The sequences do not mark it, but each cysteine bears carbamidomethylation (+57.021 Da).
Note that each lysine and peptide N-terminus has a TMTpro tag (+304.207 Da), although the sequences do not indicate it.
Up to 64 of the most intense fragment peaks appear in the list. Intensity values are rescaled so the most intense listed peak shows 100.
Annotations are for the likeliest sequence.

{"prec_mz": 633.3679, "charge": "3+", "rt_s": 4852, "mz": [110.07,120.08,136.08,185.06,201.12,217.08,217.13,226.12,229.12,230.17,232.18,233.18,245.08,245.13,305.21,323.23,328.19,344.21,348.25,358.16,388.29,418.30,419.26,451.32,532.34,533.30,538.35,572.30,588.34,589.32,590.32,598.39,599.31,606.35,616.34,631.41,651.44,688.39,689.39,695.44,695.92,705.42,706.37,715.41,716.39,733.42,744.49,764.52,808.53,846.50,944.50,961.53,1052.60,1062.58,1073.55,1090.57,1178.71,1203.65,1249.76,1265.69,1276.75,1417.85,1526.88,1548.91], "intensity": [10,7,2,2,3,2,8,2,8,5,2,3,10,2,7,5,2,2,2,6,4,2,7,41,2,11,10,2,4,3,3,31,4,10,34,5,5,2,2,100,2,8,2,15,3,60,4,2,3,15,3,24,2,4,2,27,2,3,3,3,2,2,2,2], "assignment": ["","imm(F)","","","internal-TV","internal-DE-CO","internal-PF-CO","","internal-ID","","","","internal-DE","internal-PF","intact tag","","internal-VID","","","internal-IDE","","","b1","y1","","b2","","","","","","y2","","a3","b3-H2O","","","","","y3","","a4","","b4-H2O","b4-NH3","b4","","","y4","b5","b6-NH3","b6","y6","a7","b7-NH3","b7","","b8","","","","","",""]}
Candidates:
#1 NNTVIDELPFK, firm
Molecular formula: C74[13C]14H142N16[15N]4O25
Calculated mass: 1897.0806 Da
Mass error: +0.7 ppm
Intensity explained: 81%
Bond coverage: 9 of 10
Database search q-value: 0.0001

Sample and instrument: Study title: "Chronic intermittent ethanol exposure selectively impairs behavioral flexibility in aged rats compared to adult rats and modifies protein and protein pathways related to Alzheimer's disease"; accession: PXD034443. The specimen is from Rattus norvegicus. Experimental condition: material: hippocampus; time: aged (70 weeks old at start); tmt mix: ethanol gavage and water gavage rats; fraction: 3. Protease used: trypsin. Acquired on Q Exactive HF.